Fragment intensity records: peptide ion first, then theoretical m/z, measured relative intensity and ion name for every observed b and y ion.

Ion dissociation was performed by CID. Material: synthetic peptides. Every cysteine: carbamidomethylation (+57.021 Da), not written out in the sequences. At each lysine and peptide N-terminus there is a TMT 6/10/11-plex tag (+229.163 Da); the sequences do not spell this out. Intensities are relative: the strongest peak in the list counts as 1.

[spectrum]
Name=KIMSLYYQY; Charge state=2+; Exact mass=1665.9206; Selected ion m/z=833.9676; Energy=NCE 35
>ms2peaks
1. m/z 310.140, Int. 0.020 [y_2+]
2. m/z 459.796, Int. 0.080 [b_4++]
3. m/z 473.203, Int. 0.020 [y_3+]
4. m/z 516.338, Int. 0.180 [b_5++]
5. m/z 587.428, Int. 0.050 [b_1+]
6. m/z 597.870, Int. 0.610 [b_6++]
7. m/z 679.401, Int. 0.630 [b_7++]
8. m/z 700.512, Int. 0.070 [b_2+]
9. m/z 743.431, Int. 1.000 [b_8++]
10. m/z 918.585, Int. 0.050 [b_4+]
11. m/z 1031.669, Int. 0.130 [b_5+]
12. m/z 1194.732, Int. 0.240 [b_6+]
13. m/z 1357.795, Int. 0.180 [b_7+]

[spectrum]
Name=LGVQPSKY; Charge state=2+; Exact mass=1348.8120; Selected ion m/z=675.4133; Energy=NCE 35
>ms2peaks
1. m/z 343.254, Int. 0.260 [b_1+]
2. m/z 400.276, Int. 0.220 [b_2+]
3. m/z 499.344, Int. 0.410 [b_3+]
4. m/z 539.339, Int. 0.060 [y_2+]
5. m/z 584.876, Int. 0.780 [b_7++]
6. m/z 626.371, Int. 0.080 [y_3+]
7. m/z 627.403, Int. 0.810 [b_4+]
8. m/z 723.424, Int. 1.000 [y_4+]
9. m/z 724.456, Int. 0.450 [b_5+]
10. m/z 811.488, Int. 0.030 [b_6+]
11. m/z 851.482, Int. 0.230 [y_5+]
12. m/z 950.551, Int. 0.060 [y_6+]
13. m/z 1007.572, Int. 0.420 [y_7+]

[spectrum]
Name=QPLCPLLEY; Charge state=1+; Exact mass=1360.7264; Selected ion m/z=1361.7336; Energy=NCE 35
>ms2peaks
1. m/z 455.282, Int. 0.020 [b_2+]
2. m/z 568.366, Int. 0.130 [b_3+]
3. m/z 634.345, Int. 0.120 [y_5+]
4. m/z 728.396, Int. 0.550 [b_4+]
5. m/z 794.375, Int. 0.060 [y_6+]
6. m/z 825.449, Int. 0.030 [b_5+]
7. m/z 938.533, Int. 0.380 [b_6+]
8. m/z 1004.512, Int. 0.480 [y_8+]
9. m/z 1051.617, Int. 0.640 [b_7+]
10. m/z 1180.660, Int. 1.000 [b_8+]